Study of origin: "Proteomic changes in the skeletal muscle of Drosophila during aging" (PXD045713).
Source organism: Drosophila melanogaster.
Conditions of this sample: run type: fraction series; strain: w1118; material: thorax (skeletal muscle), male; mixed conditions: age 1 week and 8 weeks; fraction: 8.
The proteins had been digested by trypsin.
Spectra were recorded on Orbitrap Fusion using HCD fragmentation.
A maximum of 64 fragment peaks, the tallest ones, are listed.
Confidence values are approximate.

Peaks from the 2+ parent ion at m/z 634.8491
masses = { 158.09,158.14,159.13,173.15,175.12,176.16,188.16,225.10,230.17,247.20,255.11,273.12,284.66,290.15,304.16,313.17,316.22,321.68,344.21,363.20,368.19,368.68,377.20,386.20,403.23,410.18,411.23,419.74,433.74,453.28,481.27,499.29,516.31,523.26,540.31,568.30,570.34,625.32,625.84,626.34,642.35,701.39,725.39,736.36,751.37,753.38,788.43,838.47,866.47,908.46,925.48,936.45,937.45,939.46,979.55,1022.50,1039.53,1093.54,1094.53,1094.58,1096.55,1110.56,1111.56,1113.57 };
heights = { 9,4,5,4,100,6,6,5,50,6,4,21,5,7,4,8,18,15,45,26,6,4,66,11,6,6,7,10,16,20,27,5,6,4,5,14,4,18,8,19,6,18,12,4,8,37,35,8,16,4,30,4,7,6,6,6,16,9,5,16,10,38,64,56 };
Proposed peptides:
1. (+229.16)-NHSGQLLDR | confident, 99%
Formula: C50[13C]4H90N17[15N]O17 | Error: +0.0 ppm | Share of listed intensity explained: 67% | Bond coverage: 8 of 8 | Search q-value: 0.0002
Fragment annotation:
158.09 y(1)-NH3
175.12 y(1)
225.10 int. HS
230.17 whole tag
273.12 y(2)-NH3
290.15 y(2)
304.16 b(4)-H2O^2+
313.17 b(4)^2+
316.22 a(1)
344.21 b(1)
368.19 b(5)-H2O^2+
368.68 b(5)-NH3^2+
377.20 b(5)^2+
386.20 y(3)-NH3
403.23 y(3)
410.18 int. HSGQ
433.74 b(6)^2+
453.28 a(2)
481.27 b(2)
499.29 y(4)-NH3
516.31 y(4)
540.31 a(3)
568.30 b(3)
625.32 b(4)
625.84 prec-H2O^2+
626.34 prec-NH3^2+
701.39 y(6)
725.39 a(5)
736.36 b(5)-NH3
753.38 b(5)
788.43 y(7)
838.47 a(6)
866.47 b(6)
908.46 y(8)-NH3
925.48 y(8)
979.55 b(7)
1094.58 b(8)